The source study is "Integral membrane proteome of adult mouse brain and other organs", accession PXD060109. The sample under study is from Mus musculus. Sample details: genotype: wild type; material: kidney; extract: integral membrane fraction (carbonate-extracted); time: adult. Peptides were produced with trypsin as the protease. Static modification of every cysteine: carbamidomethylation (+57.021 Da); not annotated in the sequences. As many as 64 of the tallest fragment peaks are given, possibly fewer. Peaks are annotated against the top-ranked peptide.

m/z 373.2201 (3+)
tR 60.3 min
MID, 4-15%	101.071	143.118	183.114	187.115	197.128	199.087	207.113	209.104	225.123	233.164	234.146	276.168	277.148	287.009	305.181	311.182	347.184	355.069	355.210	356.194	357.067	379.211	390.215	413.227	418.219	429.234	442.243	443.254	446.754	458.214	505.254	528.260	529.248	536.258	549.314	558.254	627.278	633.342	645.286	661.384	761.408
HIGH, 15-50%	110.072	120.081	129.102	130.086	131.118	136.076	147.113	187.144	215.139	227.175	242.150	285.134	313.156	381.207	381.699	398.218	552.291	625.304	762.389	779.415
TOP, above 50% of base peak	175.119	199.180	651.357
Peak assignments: y1 +K (147.113), y6 (661.384), b2 +TI (215.139), b7++ (379.211), y1-H2O (129.102), y1-NH3 (130.086), y8-H2O++ (443.254), b2-H2O (197.128), a2 (187.144)
Assignment: TIELDGKTIK - 0.90
PTMs: none
Chemical formula: C49H88N12O17
Monoisotopic mass: 1116.6390 Da
Matched intensity: 16%
Order not shown by the fragments: T1-I2, E3-L4, D5-K7, T8-I9